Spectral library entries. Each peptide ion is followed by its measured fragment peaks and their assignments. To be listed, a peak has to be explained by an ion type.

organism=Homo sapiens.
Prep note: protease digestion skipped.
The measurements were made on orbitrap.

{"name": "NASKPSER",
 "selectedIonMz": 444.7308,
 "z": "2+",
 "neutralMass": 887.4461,
 "MZ": [70.066, 84.082, 87.056, 112.087, 141.066, 158.093, 159.077, 169.062, 175.120, 186.088, 198.124, 216.135, 255.108, 256.093, 273.120, 308.675, 343.184, 352.192, 378.704, 391.193, 435.727, 470.238, 471.221, 488.247, 616.343, 685.364, 686.349, 703.376, 774.411, 888.454],
 "i": [27, 88, 33, 13, 67, 291, 23, 24, 109, 206, 37, 148, 18, 19, 39, 42, 15, 73, 15, 22, 33, 17, 30, 1000, 156, 22, 21, 462, 224, 611],
 "ion": ["imm P", "imm K-NH3", "a1", "imm R-NH3", "internal AS-H2O", "a2", "internal AS", "b2-NH3", "y1", "b2", "internal SK-H2O", "internal SK", "b3-H2O", "b3-NH3", "b3", "y5(2+)", "y6-H2O(2+)", "y6(2+)", "y7-H2O(2+)", "y3", "precursor-H2O(2+)", "y4-H2O", "y4-NH3", "y4", "y5", "y6-H2O", "y6-NH3", "y6", "y7", "precursor"]}
Certainty: 99%